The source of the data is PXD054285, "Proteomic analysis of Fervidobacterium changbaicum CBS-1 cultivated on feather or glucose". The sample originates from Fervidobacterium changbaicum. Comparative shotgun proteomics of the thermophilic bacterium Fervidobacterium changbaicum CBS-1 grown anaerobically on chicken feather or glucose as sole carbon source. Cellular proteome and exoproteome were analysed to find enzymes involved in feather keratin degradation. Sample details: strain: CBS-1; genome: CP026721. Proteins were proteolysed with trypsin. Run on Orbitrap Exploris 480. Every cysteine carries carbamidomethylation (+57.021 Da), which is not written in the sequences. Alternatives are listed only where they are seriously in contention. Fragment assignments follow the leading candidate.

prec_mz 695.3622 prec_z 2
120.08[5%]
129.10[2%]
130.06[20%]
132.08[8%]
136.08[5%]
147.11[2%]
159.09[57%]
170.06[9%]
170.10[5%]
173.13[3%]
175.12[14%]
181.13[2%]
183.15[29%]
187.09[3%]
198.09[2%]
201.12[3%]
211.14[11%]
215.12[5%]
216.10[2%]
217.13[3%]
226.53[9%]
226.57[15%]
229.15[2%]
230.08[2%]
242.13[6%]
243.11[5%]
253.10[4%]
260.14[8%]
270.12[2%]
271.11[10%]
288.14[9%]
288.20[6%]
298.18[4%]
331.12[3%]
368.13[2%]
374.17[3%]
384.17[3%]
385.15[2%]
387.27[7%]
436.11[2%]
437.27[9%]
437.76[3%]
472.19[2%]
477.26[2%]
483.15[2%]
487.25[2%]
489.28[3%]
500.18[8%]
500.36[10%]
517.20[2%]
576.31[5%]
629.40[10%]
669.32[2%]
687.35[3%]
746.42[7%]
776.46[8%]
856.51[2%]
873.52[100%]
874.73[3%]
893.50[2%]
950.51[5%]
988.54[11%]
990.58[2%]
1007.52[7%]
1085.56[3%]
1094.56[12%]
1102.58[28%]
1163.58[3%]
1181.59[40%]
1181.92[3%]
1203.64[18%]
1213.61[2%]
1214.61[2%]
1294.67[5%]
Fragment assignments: imm. F 120.08; imm. W 159.09; y1 175.12; int TN 216.10; int ND 230.08; a2 260.14; b2-18 270.12; b2 288.14; y2 288.20; int TND 331.12; int PFE 374.17; b3-18 384.17; b3-17 385.15; y3 387.27; y7^2+ 437.27; int PFEL 487.25; b4-17 500.18; y4 500.36; b4 517.20; y5 629.40; y6 776.46; y7 873.52; y8 988.54; y9-17 1085.56; y9 1102.58; y10 1203.64
Proposed peptide: WTNDPFELVIR
Assignment confidence: confident
Modified residues: none | Chemical formula: C65H96N16O18 | Monoisotopic mass: 1388.7089 Da | Matched intensity: 54% | From protein: Dipeptidase PepV (CBS1_03645, A0ABX5QR39) | Residues: 100-110 | Species: Fervidobacterium changbaicum